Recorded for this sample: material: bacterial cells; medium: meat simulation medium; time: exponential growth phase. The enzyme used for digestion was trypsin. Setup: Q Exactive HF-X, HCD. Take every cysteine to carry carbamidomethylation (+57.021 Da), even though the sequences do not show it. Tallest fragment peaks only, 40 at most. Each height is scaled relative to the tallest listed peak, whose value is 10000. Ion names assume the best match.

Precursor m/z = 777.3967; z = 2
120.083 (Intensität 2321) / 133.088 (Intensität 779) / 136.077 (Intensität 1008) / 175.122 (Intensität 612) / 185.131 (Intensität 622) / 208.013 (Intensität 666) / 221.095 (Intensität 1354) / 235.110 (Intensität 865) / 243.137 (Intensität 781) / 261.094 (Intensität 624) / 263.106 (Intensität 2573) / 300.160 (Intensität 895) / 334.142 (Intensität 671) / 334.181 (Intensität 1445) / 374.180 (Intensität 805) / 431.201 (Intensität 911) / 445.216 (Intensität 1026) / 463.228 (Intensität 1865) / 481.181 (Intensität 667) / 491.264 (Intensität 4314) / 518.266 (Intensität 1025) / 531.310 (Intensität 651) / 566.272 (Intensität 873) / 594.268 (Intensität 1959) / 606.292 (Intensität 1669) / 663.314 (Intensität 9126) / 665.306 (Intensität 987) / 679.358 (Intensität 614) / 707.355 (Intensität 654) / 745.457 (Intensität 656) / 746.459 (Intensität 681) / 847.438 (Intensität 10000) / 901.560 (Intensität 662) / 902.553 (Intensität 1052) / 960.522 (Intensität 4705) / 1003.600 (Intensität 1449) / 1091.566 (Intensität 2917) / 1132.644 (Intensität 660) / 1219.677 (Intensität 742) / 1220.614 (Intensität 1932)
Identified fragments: 136.077 is imm. Y | 175.122 is y1 | 185.131 is int(IA) | 221.095 is b2 | 243.137 is int(IE) | 261.094 is int(EM) | 300.160 is int(GIE) | 334.181 is b3 | 374.180 is int(IEM) | 431.201 is int(GIEM) | 445.216 is b4-H2O | 463.228 is b4 | 491.264 is y5 | 566.272 is a5 | 594.268 is b5 | 606.292 is y6 | 663.314 is y7 | 679.358 is a6 | 707.355 is b6 | 847.438 is y9 | 960.522 is y10 | 1091.566 is y11 | 1220.614 is y12
Call: YGIEMIAIGN(+0.98)GTASR (very high, 99%)
Calculated mass: 1552.7555 Da; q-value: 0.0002; Order not fixed by the main ion series: Y1-G2, A7-I8, G11-S14